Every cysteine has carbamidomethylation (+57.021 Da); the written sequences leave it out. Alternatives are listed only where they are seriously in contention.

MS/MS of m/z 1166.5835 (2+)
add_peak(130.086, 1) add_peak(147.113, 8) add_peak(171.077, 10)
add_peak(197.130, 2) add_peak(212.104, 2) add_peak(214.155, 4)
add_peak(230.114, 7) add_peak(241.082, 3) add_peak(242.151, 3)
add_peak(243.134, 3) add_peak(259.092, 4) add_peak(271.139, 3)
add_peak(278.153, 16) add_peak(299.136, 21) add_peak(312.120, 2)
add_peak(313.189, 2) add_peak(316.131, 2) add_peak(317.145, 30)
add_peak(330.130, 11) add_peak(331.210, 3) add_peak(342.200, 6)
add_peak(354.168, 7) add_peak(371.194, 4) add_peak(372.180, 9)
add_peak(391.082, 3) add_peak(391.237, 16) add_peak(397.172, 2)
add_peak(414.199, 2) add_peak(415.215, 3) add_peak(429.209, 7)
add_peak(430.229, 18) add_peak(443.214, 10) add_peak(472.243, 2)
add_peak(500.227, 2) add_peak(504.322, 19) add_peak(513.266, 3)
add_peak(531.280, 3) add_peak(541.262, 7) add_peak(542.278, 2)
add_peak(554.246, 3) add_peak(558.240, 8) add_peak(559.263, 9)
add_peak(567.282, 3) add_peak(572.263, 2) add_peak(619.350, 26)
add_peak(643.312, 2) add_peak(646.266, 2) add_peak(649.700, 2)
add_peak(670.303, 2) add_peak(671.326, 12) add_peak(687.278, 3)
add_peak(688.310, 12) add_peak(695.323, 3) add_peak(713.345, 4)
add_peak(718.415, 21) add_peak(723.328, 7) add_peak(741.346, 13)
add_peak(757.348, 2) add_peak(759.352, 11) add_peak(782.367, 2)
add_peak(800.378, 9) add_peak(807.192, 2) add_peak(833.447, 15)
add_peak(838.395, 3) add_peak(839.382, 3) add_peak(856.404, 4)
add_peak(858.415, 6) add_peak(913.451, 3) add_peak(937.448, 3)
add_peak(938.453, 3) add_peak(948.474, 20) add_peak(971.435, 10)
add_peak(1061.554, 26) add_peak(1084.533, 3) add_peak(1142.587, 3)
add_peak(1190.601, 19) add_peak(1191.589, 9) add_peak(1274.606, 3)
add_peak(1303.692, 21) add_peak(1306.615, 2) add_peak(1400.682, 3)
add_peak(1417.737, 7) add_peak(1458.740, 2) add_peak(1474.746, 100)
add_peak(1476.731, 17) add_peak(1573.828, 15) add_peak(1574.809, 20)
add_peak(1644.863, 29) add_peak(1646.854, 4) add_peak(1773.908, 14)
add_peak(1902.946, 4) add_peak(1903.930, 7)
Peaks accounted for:
147.113 y1 +K
278.153 y2 +M
391.237 y3 +L
504.322 y4 +I
619.350 y5 +D
718.415 y6 +V
833.447 y7 +D
948.474 y8 +D
1061.554 y9 +L
1190.601 y10 +E
1303.692 y11 +L
1417.737 y12 +N
1474.746 y13 +G
1573.828 y14 +V
1644.863 y15 +A
1773.908 y16 +E
1902.946 y17 +E
317.145 b3 +STQ
430.229 b4 +I
559.263 b5 +E
688.310 b6 +E
759.352 b7 +A
858.415 b8 +V
1142.587 b11 +GNL
130.086 y1-NH3
1400.682 y12-NH3
171.077 b2-H2O
299.136 b3-H2O
541.262 b5-H2O
670.303 b6-H2O
741.346 b7-H2O
531.280 a5
212.104 int TQ-H2O
214.155 int QI-CO
230.114 int TQ
241.082 int EE-H2O
242.151 int QI
243.134 int IE
259.092 int EE
271.139 int VGN
312.120 int EEA-H2O
330.130 int EEA
342.200 int DIL
371.194 int QIE
414.199 int GNLE
443.214 int IEEA
472.243 int TQIE
First choice: STQIEEAVGNLELDDVDILMK - 0.99
Modifications: none; Molecular formula: C99H166N24O38S; Monoisotopic mass: 2331.1516 Da; Cleavages seen: 18 of 20; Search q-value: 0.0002; Species: Trichoplusia ni; Observed mass: 2331.152 Da; Order not shown by the fragments: S1-Q3

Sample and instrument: The study's record names Spodoptera frugiperda and Trichoplusia ni. Sample conditions: strain: High Five; material: cells; extract: tryptic peptides, high pH reversed-phase prefractionated; method: MaxQuant Andromeda peak list, HCD FTMS. For digestion, trypsin was used. Charge deconvolution was applied to those fragments whose charge was readable.